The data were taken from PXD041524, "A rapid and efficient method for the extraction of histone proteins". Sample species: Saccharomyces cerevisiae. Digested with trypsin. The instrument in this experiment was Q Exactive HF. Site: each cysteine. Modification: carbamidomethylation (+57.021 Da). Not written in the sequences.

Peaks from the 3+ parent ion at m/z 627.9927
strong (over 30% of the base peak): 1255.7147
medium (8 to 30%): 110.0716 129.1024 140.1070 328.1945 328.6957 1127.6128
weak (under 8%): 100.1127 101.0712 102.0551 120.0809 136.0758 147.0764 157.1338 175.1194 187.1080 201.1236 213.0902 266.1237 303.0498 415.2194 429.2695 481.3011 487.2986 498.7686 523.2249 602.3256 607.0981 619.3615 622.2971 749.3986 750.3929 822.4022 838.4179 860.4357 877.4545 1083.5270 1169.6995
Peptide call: HQQEVQAK(prop)QFDK(prop)QR
Probability: 75%
Other candidates: nothing close
Neutral mass: 1880.956 Da
Matched peaks:
  175.12 y1
  487.30 y3
  602.33 y4
  749.40 y5
  877.45 y6
  266.12 b2
  523.22 b4
  622.30 b5
  860.44 y6-NH3
  101.07 imm Q
  102.06 imm E
  110.07 imm H
  120.08 imm F